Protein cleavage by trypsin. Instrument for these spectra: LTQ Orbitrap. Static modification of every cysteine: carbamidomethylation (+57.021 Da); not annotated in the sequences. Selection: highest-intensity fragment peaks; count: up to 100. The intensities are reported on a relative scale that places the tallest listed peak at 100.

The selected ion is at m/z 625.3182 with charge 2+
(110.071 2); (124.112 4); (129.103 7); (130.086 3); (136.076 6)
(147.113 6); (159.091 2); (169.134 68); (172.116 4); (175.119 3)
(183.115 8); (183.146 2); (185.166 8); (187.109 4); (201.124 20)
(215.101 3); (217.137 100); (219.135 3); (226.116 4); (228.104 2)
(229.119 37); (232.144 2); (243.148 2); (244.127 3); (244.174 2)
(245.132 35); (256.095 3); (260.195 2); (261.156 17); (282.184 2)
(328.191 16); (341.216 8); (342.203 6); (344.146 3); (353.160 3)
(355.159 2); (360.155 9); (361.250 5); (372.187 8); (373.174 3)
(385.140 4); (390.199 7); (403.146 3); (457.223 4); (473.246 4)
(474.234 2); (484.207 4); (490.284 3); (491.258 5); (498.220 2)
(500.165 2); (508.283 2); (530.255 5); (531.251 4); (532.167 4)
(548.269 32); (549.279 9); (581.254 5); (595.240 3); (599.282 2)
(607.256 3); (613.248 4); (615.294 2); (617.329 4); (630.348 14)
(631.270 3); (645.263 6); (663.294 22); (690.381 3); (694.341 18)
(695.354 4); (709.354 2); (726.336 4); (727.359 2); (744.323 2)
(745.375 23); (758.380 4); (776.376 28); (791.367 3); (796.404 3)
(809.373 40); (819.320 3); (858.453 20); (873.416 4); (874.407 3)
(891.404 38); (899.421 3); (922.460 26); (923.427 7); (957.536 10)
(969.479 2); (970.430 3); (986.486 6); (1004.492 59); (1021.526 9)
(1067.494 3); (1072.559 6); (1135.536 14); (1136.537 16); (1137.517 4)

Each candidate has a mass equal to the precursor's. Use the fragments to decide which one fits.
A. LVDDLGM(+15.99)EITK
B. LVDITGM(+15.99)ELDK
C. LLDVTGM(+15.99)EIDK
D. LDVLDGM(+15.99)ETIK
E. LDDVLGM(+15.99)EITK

Option D.

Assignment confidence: 0.90
Identified fragments: 129.103 y1-H2O, 130.086 y1-NH3, 147.113 y1, 201.124 a2, 229.119 b2, 260.195 y2, 328.191 b3, 361.250 y3, 490.284 y4, 630.348 y6-CH4SO, 694.341 y6, 745.375 y7-CH4SO, 791.367 y7-H2O, 809.373 y7, 858.453 y8-CH4SO, 922.460 y8, 1004.492 y9-NH3, 1021.526 y9, 1072.559 y10-CH4SO, 1136.537 y10
Another precursor seems to contribute: IMLDLDGTENK (2+, m/z 624.81): 245.132 b2, 261.156 y2, 390.199 y3, 473.246 b4, 548.269 y5, 663.294 y6, 758.380 b7, 776.376 y7, 891.404 y8, 1135.536 y10